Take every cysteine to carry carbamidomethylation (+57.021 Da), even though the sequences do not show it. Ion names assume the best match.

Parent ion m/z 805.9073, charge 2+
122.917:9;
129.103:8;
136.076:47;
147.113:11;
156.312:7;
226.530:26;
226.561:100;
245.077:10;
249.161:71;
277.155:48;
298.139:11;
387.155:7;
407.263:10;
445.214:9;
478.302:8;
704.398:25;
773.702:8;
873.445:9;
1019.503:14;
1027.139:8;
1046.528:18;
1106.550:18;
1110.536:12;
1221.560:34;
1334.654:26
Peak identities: 147.113 is y1; 407.263 is y3; 478.302 is y4; 704.398 is y6; 1019.503 is y9; 1106.550 is y10; 1221.560 is y11; 1334.654 is y12; 277.155 is b2; 129.103 is y1-H2O; 249.161 is a2; 298.139 is int(PEA); 136.076 is immonium Y
Peptide call: IYIDSNSNPEAFLK
Estimated probability: 99%
Elemental formula: C73H111N17O24; Error: +0.8 ppm; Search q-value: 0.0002; Precursor neutral mass: 1609.800 Da; Stretches of unproven order: I1-Y2, N6-N8, P9-E10, F12-L13

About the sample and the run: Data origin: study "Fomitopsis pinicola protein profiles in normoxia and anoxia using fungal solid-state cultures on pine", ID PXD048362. This sample is of Fomitopsis pinicola origin. The peptides result from digestion with trypsin. Acquisition was done on Orbitrap Exploris 480.